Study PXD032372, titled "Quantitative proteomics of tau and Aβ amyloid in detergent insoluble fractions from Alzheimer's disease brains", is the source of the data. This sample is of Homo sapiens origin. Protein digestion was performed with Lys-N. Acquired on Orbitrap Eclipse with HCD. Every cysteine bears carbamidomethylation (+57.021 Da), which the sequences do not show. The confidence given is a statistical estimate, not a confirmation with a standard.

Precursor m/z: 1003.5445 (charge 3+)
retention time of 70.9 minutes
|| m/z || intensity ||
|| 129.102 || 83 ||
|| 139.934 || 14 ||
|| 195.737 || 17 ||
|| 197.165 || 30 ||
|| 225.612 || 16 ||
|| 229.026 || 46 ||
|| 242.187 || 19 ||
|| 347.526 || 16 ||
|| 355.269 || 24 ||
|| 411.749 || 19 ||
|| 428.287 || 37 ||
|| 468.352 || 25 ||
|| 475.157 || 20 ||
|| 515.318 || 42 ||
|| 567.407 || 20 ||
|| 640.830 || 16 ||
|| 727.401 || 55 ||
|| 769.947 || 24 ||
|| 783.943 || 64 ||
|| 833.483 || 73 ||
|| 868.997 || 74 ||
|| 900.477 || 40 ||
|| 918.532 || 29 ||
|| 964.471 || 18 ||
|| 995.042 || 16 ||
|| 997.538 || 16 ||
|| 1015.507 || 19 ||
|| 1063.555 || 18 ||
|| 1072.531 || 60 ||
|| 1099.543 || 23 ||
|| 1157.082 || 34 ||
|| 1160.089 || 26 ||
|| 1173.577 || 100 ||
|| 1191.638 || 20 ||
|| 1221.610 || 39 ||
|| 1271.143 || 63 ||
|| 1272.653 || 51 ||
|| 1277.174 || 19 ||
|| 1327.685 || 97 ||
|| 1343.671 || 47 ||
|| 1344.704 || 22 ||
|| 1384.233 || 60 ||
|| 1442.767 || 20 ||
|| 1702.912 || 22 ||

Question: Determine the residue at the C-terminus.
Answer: Lysine (K).

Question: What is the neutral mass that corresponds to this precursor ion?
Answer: 3007.612 Da, from (m/z − 1.00728) × 3.

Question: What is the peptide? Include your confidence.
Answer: KLIIVEGCQRQGAIVAVTGDGVNDSPALK - 0.99

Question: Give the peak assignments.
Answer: y1-H2O+ = 129.102, b2+ = 242.187, b3+ = 355.269, y4+ = 428.287, b4+ = 468.352, y5+ = 515.318, b13++ = 727.401, b14++ = 783.943, b15++ = 833.483, b16++ = 868.997, y9+ = 900.477, b17++ = 918.532, parent-H2O+++ = 997.538, y10+ = 1015.507, y11+ = 1072.531, y23++ = 1157.082, y12+ = 1173.577, y24++ = 1221.610, y25++ = 1271.143, y13+ = 1272.653, y26++ = 1327.685, y14+ = 1343.671, y27++ = 1384.233, y15+ = 1442.767

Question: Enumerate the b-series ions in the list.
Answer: b2, b3, b4, b13, b14, b15, b16 and b17.

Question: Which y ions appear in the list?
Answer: y4, y5, y9, y10, y11, y12, y13, y14, y15, y23, y24, y25, y26 and y27.

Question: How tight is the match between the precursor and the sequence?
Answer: Theoretical m/z 1003.5448; mass error -0.3 ppm.

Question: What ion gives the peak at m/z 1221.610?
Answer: At m/z 1221.610 the ion is y24++, which denotes the last 24 residues (EGCQRQGAIVAVTGDGVNDSPALK), charge 2+.